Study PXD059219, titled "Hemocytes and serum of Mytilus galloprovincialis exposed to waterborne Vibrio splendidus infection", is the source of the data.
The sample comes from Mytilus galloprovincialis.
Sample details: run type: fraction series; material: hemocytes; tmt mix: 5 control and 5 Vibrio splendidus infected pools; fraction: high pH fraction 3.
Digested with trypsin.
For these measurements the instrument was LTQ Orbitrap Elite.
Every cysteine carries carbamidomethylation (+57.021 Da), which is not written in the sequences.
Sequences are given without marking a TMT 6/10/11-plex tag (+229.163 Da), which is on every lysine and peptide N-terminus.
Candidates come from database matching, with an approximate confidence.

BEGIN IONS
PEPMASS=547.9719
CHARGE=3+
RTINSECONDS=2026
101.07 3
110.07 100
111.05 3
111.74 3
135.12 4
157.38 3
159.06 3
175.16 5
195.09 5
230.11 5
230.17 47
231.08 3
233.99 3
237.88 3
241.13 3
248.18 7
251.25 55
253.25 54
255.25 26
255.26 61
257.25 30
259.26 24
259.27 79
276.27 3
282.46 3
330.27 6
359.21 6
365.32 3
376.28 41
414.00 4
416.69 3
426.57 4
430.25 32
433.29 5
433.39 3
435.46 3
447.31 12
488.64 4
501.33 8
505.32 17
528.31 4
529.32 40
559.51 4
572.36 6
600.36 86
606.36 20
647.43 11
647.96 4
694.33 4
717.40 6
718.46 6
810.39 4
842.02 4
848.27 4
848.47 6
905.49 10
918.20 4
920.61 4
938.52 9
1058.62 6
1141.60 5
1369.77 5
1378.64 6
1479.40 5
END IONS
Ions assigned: y1 376.28, y2 505.32, y3 606.36, y5 848.47, y6 905.49, b1 359.21, b2 430.25, b3 529.32, b4 600.36, y4-NH3 717.40, a3 501.33, a4 572.36, immonium Q 101.07, immonium H 110.07, intact tag 230.17
ID: EAVAHGNQTEK
ID confidence: confident
Also possible: none found
Modified residues: only the fixed ones | Elemental formula: C64[13C]8H118N18[15N]2O23 | Theoretical neutral mass: 1640.8888 Da | Bond coverage: 9 of 10 | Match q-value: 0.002 | Neutral mass: 1640.894 Da